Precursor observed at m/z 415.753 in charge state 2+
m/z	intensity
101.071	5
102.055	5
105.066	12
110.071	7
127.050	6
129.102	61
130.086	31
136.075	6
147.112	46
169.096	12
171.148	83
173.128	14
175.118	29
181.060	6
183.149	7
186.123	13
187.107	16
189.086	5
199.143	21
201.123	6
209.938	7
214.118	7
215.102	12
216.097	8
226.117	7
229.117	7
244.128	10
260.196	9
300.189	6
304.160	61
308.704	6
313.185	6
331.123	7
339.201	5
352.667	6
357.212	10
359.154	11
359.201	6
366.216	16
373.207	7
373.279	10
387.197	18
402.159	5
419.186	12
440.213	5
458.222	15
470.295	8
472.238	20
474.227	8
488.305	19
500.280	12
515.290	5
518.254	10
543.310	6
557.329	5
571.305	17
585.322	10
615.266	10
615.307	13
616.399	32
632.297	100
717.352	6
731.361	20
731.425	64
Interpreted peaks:
m/z 147.112: y1 +K
m/z 260.196: y2 +I
m/z 373.279: y3 +I
m/z 488.305: y4 +D
m/z 616.399: y5 +K
m/z 308.704: y5++
m/z 731.425: y6 +D
m/z 366.216: y6++
m/z 215.102: b2 +VD
m/z 458.222: b4 +KD
m/z 571.305: b5 +I
m/z 129.102: y1-H2O
m/z 130.086: y1-NH3
m/z 470.295: y4-H2O
m/z 300.189: y5-NH3++
m/z 357.212: y6-H2O++
m/z 440.213: b4-H2O
m/z 187.107: a2
m/z 543.310: a5
m/z 359.154: DKD internal
m/z 472.238: DKDI internal
First choice: VDKDIIK (confidence 0.99)
Modified residues: none
Theoretical neutral mass: 829.4909 Da
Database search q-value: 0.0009
Protein match: Alpha-adducin-like (LOC116296815, A0A6P8HWJ8)

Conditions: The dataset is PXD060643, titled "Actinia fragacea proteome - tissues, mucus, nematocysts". Sample species: Actinia fragacea. Experimental condition: extract: SDT buffer protein extract, trypsin digest. The proteins underwent trypsin digestion. The spectra were recorded on Q Exactive HF.